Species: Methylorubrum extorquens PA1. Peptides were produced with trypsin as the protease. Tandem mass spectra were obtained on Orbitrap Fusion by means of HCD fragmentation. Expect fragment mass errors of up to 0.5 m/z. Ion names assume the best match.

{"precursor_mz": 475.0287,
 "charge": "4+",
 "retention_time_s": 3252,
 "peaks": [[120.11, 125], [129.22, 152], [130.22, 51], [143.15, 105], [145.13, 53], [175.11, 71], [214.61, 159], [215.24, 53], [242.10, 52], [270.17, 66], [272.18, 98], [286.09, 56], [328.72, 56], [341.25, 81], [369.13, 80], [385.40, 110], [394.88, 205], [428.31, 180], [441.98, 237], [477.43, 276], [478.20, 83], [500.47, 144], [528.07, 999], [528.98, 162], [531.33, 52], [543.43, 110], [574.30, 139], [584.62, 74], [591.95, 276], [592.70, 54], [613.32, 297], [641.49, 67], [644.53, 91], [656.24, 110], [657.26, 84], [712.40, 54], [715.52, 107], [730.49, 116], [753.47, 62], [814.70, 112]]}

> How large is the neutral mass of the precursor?
1896.086 Da, obtained as 4 × (m/z − 1.00728).

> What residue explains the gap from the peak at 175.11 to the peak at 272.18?
The gap equals 97.07 and corresponds to proline (P), which has a residue mass of 97.05.

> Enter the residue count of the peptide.
Its length is 18 residues.

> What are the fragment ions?
y1 = 175.11, y2 = 272.18, y3 = 428.31, y3^2 = 214.61, y4 = 543.43, y5^2 = 328.72, y6^2 = 385.40, y7^2 = 441.98, y8^2 = 477.43, y9^2 = 528.07, y10^2 = 584.62, b3^2 = 129.22, b8 = 730.49, b8-H2O = 712.40

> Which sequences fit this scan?
AKGVETSGITAIILDRPR
How sure: high, 99%

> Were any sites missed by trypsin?
The sequence shows 1: after K2.